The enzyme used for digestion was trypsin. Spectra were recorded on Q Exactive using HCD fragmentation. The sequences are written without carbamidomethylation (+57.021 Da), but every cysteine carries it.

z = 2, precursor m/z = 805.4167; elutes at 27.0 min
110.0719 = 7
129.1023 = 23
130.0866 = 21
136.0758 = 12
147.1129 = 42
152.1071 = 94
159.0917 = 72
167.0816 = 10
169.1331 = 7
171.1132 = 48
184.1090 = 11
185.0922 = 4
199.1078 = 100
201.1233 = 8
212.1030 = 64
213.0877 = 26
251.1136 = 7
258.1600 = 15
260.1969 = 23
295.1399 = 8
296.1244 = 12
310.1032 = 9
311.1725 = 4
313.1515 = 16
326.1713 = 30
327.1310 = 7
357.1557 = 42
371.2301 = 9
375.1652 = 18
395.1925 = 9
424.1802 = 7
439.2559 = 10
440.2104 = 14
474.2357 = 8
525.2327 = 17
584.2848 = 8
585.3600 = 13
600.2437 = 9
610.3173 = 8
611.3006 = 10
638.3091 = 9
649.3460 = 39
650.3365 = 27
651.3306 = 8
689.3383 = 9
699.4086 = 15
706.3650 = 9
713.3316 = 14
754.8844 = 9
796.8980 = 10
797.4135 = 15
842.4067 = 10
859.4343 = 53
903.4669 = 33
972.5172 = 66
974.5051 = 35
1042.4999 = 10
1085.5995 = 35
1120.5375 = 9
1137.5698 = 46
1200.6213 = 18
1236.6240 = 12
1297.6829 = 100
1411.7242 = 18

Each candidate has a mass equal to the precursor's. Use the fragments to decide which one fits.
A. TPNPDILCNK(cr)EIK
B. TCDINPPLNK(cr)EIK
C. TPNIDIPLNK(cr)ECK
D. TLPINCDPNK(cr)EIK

A, sequence TPNPDILCNK(cr)EIK. Matched fragment ions of the b and y series: 17 for A, 6 for B, 9 for C and 6 for D.

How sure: 99%
Peak annotations: 147.11 is y1; 260.20 is y2; 585.36 is y4; 699.41 is y5; 859.43 is y6; 972.52 is y7; 1085.60 is y8; 1200.62 is y9; 1297.68 is y10; 649.35 is y10 2+; 1411.72 is y11; 706.37 is y11 2+; 199.11 is b2; 313.15 is b3; 525.23 is b5; 638.31 is b6; 611.30 is b10 2+; 129.10 is y1-H2O; 130.09 is y1-NH3; 371.23 is y3-H2O; 842.41 is y6-NH3; 295.14 is b3-H2O; 296.12 is b3-NH3; 171.11 is a2; 610.32 is a6; 796.90 is precursor-NH3 2+; 184.11 is internal PN-CO; 185.09 is internal PD-CO; 212.10 is internal PN; 213.09 is internal PD; 311.17 is internal NK(cr); 326.17 is internal K(cr)E; 327.13 is internal NPD; 424.18 is internal PNPD; 439.26 is internal K(cr)EI; 440.21 is internal NK(cr)E; 584.28 is internal LCNK(cr); 600.24 is internal CNK(cr)E; 713.33 is internal PDILCN